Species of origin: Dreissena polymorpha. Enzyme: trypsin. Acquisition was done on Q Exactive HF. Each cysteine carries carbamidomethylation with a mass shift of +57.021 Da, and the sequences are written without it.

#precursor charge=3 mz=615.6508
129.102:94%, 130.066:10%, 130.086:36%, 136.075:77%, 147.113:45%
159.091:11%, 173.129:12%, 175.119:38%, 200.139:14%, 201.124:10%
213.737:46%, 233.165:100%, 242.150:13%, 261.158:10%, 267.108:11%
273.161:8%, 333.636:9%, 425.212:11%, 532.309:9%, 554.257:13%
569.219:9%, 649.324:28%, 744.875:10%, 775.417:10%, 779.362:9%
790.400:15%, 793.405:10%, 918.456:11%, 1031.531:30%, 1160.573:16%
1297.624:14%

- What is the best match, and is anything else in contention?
  LFSTVHEIQEENSAIK
Confidence in the match: 99%
Other candidates: -

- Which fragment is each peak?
  129.102 = y1-H2O, 130.086 = y1-NH3, 147.113 = y1, 201.124 = y4-NH3^2, 233.165 = a2, 242.150 = internal IQ, 261.158 = b2, 267.108 = internal HE, 425.212 = internal STVH, 532.309 = y5, 649.324 = y11^2, 790.400 = y7, 918.456 = y8, 1031.531 = y9, 1160.573 = y10, 1297.624 = y11

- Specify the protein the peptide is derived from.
  Uncharacterized protein (DPMN_063415, A0A9D4HL40), residues 112 to 127.

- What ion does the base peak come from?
  Peak at m/z 233.165, assigned a2: the first 2 residues (LF), charge 1+, minus CO.

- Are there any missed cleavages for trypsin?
  None present.

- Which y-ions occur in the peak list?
  y1, y5, y7, y8, y9, y10 and y11.